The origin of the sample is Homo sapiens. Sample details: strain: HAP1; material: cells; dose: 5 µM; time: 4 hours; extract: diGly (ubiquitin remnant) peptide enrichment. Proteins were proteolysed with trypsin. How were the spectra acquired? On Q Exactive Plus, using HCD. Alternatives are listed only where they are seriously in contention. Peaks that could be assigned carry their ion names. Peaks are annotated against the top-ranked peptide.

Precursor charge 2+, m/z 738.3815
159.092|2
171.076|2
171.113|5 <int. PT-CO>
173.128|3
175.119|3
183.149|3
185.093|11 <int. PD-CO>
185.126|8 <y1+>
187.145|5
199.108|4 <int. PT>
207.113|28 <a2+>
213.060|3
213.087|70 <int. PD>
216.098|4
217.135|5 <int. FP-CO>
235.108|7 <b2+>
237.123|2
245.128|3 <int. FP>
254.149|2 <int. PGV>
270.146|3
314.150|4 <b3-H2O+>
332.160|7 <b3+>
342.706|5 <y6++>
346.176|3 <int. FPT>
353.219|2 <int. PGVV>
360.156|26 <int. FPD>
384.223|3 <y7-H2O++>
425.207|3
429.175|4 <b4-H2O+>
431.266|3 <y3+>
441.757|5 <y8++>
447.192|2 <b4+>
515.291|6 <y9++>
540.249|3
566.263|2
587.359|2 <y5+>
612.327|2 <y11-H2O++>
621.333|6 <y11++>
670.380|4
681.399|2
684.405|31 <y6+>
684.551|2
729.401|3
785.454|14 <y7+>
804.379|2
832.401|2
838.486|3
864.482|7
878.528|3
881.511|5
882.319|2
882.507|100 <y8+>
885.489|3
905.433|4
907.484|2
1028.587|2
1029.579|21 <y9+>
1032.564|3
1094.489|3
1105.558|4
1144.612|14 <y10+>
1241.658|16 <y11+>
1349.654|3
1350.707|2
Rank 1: SFPDFPTPGVVFR(+10.01) (prob. 0.99)
Precursor mass error: +0.0 ppm
Bonds covered: 9 of 12
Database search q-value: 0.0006
Species: Homo sapiens